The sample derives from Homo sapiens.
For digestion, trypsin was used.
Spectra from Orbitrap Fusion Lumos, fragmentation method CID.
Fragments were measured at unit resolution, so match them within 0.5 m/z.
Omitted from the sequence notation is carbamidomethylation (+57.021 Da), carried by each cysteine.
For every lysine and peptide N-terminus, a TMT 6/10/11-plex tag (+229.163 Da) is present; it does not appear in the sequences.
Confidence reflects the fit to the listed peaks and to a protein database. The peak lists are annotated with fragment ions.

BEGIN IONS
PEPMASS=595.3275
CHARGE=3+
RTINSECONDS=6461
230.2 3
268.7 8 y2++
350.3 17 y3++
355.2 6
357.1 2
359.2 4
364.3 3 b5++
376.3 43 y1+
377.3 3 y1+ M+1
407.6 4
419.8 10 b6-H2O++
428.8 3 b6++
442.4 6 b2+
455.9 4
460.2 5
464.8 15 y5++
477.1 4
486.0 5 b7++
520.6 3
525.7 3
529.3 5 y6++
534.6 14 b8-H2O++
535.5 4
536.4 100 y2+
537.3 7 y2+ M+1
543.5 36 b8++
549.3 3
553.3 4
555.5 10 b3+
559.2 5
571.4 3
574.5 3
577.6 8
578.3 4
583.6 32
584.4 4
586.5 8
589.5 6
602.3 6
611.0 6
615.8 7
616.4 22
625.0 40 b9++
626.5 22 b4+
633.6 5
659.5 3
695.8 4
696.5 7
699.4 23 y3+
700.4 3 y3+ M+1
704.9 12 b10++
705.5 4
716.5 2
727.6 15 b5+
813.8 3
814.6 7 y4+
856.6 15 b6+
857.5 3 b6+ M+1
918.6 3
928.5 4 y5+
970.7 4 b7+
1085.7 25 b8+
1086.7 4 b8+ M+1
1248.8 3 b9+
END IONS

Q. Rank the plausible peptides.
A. VILATENDYCK
Match confidence: 99%
Alternative assignments: none close